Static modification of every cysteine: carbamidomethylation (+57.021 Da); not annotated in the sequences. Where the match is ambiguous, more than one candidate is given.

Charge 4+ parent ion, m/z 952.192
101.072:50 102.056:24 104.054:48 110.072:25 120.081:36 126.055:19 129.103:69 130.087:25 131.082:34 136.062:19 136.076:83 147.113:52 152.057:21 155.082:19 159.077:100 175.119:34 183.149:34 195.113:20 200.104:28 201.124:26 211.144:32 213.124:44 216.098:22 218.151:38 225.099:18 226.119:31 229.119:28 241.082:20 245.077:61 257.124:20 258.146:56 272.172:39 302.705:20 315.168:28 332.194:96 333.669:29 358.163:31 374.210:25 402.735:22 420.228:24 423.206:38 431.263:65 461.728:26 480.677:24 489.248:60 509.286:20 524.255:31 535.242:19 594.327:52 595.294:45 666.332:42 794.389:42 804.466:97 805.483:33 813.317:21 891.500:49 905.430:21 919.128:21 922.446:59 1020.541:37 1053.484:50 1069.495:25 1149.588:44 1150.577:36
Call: none found

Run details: The biological source of the sample is Neurospora crassa. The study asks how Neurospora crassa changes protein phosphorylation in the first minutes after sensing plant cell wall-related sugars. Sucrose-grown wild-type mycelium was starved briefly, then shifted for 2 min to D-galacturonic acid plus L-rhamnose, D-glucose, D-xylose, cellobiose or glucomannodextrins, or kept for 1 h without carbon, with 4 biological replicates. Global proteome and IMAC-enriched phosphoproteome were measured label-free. Sample conditions: strain: FGSC 2489; genotype: wild type; medium: Vogel's salts, pre-grown on 2% sucrose; treatment: D-xylose; dose: 2 mM; time: 2 minute; extract: IMAC phosphopeptide enrichment. Acquired on Q Exactive.